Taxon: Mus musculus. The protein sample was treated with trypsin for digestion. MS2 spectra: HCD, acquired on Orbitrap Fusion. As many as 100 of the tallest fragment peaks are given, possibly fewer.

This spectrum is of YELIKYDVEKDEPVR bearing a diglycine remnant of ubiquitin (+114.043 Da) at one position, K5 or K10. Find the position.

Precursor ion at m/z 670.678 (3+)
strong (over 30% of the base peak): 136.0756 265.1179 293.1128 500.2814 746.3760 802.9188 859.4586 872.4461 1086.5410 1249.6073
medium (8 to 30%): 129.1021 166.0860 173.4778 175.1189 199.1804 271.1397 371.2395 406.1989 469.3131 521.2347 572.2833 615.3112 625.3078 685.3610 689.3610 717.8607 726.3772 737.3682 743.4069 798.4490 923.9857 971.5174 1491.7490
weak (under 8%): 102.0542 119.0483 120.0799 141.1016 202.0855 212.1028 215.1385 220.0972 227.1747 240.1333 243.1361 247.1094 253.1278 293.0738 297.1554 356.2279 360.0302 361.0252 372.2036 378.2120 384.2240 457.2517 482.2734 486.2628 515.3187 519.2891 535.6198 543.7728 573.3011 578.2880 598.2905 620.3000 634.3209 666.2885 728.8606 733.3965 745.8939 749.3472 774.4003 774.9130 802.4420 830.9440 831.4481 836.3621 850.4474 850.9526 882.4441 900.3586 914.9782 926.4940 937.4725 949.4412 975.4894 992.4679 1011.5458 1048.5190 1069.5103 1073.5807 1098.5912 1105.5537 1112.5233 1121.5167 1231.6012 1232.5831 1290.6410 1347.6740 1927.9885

The signal assigned to y7 at 872.4461, y9 at 1086.5410 and y10 at 1249.6073 is compatible with K5 and not with K10. The site is K5, that is, YELIK[GG]YDVEKDEPVR.

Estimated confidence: confident
Assigned peaks: 136.0756 = immonium Y; 746.3760 = y11(2+); 293.1128 = b2; 265.1179 = a2; 1249.6073 = y10; 1086.5410 = y9; 802.9188 = y12(2+); 859.4586 = y13(2+); 872.4461 = y7; 500.2814 = y4; 743.4069 = y6; 371.2395 = y3; 615.3112 = y5; 971.5174 = y8; 406.1989 = b3; 625.3078 = y10(2+); 199.1804 = internal LI-CO; 175.1189 = y1; 923.9857 = y14(2+); 689.3610 = b10-H2O(2+); 1491.7490 = y11; 521.2347 = internal K[GG]YD; 469.3131 = internal LIK[GG]; 726.3772 = y6-NH3; 737.3682 = y11-H2O(2+); 356.2279 = internal IK[GG]; 486.2628 = y8(2+); 243.1361 = internal EL; 620.3000 = internal K[GG]YDV; 914.9782 = y14-H2O(2+); 372.2036 = y6(2+); 543.7728 = y9(2+); 850.9526 = y13-NH3(2+); 227.1747 = internal LI; 482.2734 = y4-H2O; 215.1385 = internal EL-CO; 102.0542 = immonium E; 634.3209 = b9(2+); 850.4474 = y13-H2O(2+); 1232.5831 = y10-NH3; 519.2891 = b4; 1231.6012 = y10-H2O; 1069.5103 = y9-NH3; 598.2905 = y5-NH3